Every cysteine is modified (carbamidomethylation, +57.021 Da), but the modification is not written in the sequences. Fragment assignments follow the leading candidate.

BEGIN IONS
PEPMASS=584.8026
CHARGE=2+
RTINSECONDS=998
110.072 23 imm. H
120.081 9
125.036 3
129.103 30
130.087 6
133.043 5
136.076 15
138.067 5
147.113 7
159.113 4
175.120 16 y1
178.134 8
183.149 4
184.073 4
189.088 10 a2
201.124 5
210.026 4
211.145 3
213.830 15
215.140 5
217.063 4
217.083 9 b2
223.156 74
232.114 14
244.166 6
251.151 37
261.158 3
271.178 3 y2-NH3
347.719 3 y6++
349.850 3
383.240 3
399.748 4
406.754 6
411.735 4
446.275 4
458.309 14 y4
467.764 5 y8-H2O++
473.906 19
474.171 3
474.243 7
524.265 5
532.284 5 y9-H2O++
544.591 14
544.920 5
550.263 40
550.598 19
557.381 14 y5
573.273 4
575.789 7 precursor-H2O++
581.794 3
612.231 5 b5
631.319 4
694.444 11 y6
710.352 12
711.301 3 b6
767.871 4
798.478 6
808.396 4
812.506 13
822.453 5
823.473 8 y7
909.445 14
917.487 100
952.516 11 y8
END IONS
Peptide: SEEEHVGLLR (high)
Modified residues: none | Chemical formula: C49H81N15O18 | Precursor error: +1.9 ppm | Backbone bonds with an ion: 6 of 9 | Measured neutral mass: 1167.591 Da | Residues the ladder does not order: S1-E2, G7-L9

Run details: The sample comes from Danio rerio. Recorded for this sample: material: gastrointestinal tract. The proteins underwent trypsin digestion. Acquisition details: instrument Q Exactive HF, fragmentation HCD.